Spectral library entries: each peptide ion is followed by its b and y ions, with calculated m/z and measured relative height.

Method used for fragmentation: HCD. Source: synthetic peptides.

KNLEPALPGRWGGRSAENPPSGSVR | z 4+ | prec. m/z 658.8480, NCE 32
  175.119/9 (y1)
  243.145/4 (b2)
  350.193/3 (y7++)
  356.229/3 (b3)
  485.272/4 (b4)
  602.326/3 (y6)
  622.982/4 (y18+++)
  645.338/2 (b18+++)
  660.677/1 (y19+++)
  684.356/3 (y20+++)
  699.378/5 (y7)
  716.707/100 (y21+++)
  759.721/26 (y22+++)
  778.882/3 (y15++)
  797.416/42 (y23+++)
  813.421/3 (y8)
  835.430/62 (y24+++)
  1074.557/2 (y21++)

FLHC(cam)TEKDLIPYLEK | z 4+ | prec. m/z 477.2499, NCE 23
  147.113/5 (y1)
  261.160/2 (b2)
  276.155/5 (y2)
  325.181/84 (y5++)
  382.187/2 (b9+++)
  389.239/17 (y3)
  398.219/4 (b3)
  458.721/3 (b7++)
  516.234/24 (b8++)
  549.280/2 (y13+++)
  552.303/20 (y4)
  558.249/1 (b4)
  572.776/88 (b9++)
  629.318/30 (b10++)
  649.356/100 (y5)
  659.297/1 (b5)
  677.845/2 (b11++)
  788.340/5 (b6)
  916.435/3 (b7)
  1031.462/5 (b8)
  1144.546/4 (b9)

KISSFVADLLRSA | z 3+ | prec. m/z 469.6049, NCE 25
  177.087/19 (y2)
  223.640/3 (y4++)
  242.186/2 (b2)
  280.182/11 (y5++)
  329.218/2 (b3)
  331.697/8 (b6++)
  333.188/28 (y3)
  337.695/4 (y6++)
  373.214/7 (y7++)
  416.250/6 (b4)
  422.748/3 (y8++)
  424.729/9 (b8++)
  446.272/96 (y4)
  559.356/46 (y5)
  563.319/100 (b5)
  615.864/36 (b11++)
  659.380/18 (b12++)
  662.387/67 (b6)
  674.383/88 (y6)
  733.424/8 (b7)
  745.420/81 (y7)
  844.489/3 (y8)
  848.451/38 (b8)
  961.535/4 (b9)